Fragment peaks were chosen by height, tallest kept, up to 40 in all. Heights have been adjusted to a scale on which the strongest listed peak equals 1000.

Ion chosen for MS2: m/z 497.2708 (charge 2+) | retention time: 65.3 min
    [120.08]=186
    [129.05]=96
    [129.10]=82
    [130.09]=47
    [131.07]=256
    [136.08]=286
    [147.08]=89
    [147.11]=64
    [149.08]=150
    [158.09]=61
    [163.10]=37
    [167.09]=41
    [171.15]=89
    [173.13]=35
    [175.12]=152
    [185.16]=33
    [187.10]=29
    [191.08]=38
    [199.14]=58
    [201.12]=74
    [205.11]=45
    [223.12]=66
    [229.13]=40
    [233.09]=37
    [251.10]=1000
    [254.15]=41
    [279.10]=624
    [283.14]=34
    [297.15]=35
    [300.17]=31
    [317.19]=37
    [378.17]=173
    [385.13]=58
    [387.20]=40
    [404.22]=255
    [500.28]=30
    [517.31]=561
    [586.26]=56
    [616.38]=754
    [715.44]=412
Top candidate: DYVVLSAAR, 99%
Calculated mass: 992.5291 Da
Error: -2.1 ppm
Bond coverage: 6 of 8
Measured neutral mass: 992.527 Da
Residues the ladder does not order: D1-Y2
Fragment annotation: 175.12 y(1) | 317.19 y(3) | 404.22 y(4) | 517.31 y(5) | 616.38 y(6) | 715.44 y(7) | 279.10 b(2) | 378.17 b(3) | 158.09 y(1)-NH3 | 229.13 y(2)-NH3 | 300.17 y(3)-NH3 | 387.20 y(4)-NH3 | 500.28 y(5)-NH3 | 251.10 a(2) | 171.15 internal VV-CO | 173.13 internal LS-CO | 199.14 internal VV | 201.12 internal LS | 136.08 immonium Y

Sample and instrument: Taxonomy: Marchantia polymorpha. Cleavage enzyme: trypsin. Fragmentation by HCD; spectra measured on Orbitrap Exploris 480.